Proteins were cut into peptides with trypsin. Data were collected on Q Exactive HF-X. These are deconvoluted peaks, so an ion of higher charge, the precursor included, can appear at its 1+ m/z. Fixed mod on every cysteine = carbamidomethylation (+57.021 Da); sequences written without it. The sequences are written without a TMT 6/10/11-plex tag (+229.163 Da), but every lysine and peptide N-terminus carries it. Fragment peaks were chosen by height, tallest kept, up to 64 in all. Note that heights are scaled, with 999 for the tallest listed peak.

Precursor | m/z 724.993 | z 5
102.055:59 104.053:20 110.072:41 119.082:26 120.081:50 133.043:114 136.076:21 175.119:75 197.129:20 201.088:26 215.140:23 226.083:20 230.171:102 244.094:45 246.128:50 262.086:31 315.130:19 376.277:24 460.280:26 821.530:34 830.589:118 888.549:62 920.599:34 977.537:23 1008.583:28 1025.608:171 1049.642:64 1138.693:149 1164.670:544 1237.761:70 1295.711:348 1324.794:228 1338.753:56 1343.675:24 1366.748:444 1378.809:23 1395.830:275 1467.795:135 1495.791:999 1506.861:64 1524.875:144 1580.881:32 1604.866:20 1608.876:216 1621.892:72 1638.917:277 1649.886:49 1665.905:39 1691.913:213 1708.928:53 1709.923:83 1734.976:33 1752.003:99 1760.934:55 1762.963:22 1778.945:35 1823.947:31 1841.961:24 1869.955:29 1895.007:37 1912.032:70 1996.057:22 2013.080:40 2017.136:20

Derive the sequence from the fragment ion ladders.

The precursor's neutral mass is 3619.929 Da, given m/z 724.993 and charge 5+.

Series: y; read from: C-terminus; start: water plus a proton (19.018):
y1 175.119: +156.101 = R
y? 888.549: +713.430 = an unread stretch
y? 1025.608: +137.059 = H
y? 1138.693: +113.085 = L/I
y? 1237.761: +99.068 = V
y? 1324.794: +87.033 = S
y? 1395.830: +71.036 = A
y? 1524.875: +129.045 = E
y? 1638.917: +114.042 = N
y? 1752.003: +113.086 = L/I
y? 1912.032: +160.029 = C(+57.02)
y? 2013.080: +101.048 = T
Mass difference, last y ion to MH+: 1607.86 = an unread stretch

b series | from N-terminus | start H+ (1.007):
b? 821.530: +820.523 = an unread stretch
b? 920.599: +99.069 = V
b? 1049.642: +129.043 = E
b? 1164.670: +115.028 = D
b? 1295.711: +131.041 = M
b? 1366.748: +71.037 = A
b? 1495.791: +129.043 = E
b? 1608.876: +113.085 = L/I
b? 1709.923: +101.047 = T
b? 1869.955: +160.032 = C(+57.02)

Putting the steps together: [gap 820.523]VEDMAELTCLNEASVLH[gap 713.430]R. This is not a full sequence. Mass does not tell L from I, so L stands for either.

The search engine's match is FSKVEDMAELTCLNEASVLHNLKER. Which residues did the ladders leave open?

820.523 Da is (tmt)-FSK(tmt), whose residues add up to 820.521.
713.430 Da is NLK(tmt)E, whose residues add up to 713.427.
The peptide's calculated mass is 3619.931 Da.

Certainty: near certain
Peak identities: 102.06 -> imm E; 104.05 -> imm M; 110.07 -> imm H; 120.08 -> imm F; 133.04 -> imm C(cam); 175.12 -> y1; 197.13 -> internal LT-18; 201.09 -> internal AE; 215.14 -> internal LT; 226.08 -> internal NE-18; 230.17 -> tag ion; 244.09 -> internal NE; 262.09 -> internal TC; 315.13 -> internal NEA; 821.53 -> b3; 888.55 -> y5; 920.60 -> b4; 1008.58 -> y6-17; 1025.61 -> y6; 1049.64 -> b5; 1138.69 -> y7; 1164.67 -> b6; 1237.76 -> y8; 1295.71 -> b7; 1324.79 -> y9; 1338.75 -> a8; 1366.75 -> b8; 1378.81 -> y10-17; 1395.83 -> y10; 1467.80 -> a9; 1495.79 -> b9; 1506.86 -> y11-18; 1524.88 -> y11; 1580.88 -> a10; 1608.88 -> b10; 1621.89 -> y12-17; 1638.92 -> y12; 1691.91 -> b11-18; 1709.92 -> b11; 1734.98 -> y13-17; 1752.00 -> y13; 1841.96 -> a12; 1869.96 -> b12; 1895.01 -> y14-17; 1912.03 -> y14; 1996.06 -> y15-17; 2013.08 -> y15